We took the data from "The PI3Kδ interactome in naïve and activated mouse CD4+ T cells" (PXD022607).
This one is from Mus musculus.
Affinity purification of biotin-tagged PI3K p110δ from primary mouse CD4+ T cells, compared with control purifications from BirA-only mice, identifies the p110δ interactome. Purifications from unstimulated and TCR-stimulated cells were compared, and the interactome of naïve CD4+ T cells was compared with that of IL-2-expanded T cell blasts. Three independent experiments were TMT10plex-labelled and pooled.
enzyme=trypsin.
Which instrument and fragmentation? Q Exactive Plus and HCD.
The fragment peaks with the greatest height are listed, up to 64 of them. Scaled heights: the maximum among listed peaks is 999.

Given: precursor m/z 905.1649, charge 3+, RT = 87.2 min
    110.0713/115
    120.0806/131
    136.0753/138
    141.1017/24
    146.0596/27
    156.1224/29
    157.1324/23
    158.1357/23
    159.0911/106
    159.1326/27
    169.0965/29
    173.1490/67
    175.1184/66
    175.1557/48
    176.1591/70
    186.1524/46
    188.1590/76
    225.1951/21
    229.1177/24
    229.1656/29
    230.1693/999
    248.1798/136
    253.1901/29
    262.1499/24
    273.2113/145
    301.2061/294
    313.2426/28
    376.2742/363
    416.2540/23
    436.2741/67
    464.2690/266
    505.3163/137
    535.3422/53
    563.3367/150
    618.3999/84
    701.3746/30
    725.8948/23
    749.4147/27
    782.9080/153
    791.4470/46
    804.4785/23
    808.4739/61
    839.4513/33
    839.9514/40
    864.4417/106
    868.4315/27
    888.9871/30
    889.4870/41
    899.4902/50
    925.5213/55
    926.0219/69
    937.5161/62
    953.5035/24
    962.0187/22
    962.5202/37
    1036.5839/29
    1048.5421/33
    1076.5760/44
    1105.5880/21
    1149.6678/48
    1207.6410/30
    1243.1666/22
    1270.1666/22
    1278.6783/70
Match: [+229.1629]-AYVWDNNK[+229.1629]DLVEW[+3.9949]LEK[+229.1629] (prob. 90%)
Mass error: -0.1 ppm
Share of listed intensity explained: 72%
Cleavages seen: 12 of 15
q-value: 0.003
Observed mass: 2712.473 Da
Stretches of unproven order: N6-D9
Annotated peaks:
  136.08 Y immonium
  159.09 W immonium
  229.12 internal DL
  230.17 whole tag
  273.21 a1
  301.21 b1
  376.27 y1
  436.27 a2
  464.27 b2
  505.32 y2
  535.34 a3
  563.34 b3
  618.40 y3
  701.37 internal DNNK[+229.1629]
  749.41 b4
  782.91 b9++
  791.45 y4-NH3
  808.47 y4
  839.45 b10++
  839.95 b10++ isotope
  864.44 b5
  888.99 b11++
  889.49 b11++ isotope
  899.49 parent-NH3+++
  925.52 y11++
  926.02 y11++ isotope
  937.52 y5
  953.50 b12++
  1036.58 y6
  1048.54 b13++
  1149.67 y7